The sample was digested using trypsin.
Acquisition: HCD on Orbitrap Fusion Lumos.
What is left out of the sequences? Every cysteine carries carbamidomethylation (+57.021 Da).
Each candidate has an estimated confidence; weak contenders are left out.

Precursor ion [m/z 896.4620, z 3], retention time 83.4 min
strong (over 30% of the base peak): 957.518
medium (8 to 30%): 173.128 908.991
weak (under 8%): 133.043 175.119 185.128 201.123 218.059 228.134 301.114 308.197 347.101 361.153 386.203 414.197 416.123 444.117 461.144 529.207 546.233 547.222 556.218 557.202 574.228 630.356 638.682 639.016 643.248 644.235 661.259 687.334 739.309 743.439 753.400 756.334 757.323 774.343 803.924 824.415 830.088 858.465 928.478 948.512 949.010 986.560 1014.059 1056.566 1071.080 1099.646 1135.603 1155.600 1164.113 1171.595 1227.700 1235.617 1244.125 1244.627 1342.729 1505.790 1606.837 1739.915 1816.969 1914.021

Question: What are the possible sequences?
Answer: TVCGENLPPLTYDQLKDLNLLDR - 99%

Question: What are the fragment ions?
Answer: {"133.043": "C(cam) immonium", "173.128": "a2", "175.119": "y1", "201.123": "b2", "218.059": "CG internal", "228.134": "NL internal", "301.114": "GEN internal", "308.197": "LPP internal", "347.101": "CGE internal", "361.153": "b3", "386.203": "y3-NH3", "414.197": "GENL internal", "461.144": "CGEN internal", "529.207": "b5-H2O", "547.222": "b5", "630.356": "y5", "643.248": "b6-H2O", "644.235": "b6-NH3", "661.259": "b6", "687.334": "PPLTYD internal", "743.439": "y6", "753.400": "y12^2", "756.334": "b7-H2O", "757.323": "b7-NH3", "774.343": "b7", "803.924": "y13^2", "858.465": "y7", "908.991": "y15^2", "948.512": "y16-H2O^2", "949.010": "y16-NH3^2", "957.518": "y16^2", "986.560": "y8", "1014.059": "y17^2", "1071.080": "y18^2", "1099.646": "y9", "1135.603": "y19^2", "1155.600": "y20-NH3^2", "1164.113": "y20^2", "1227.700": "y10", "1235.617": "y21-NH3^2", "1244.125": "y21^2", "1244.627": "y21^2+i", "1342.729": "y11", "1505.790": "y12", "1606.837": "y13", "1816.969": "y15", "1914.021": "y16"}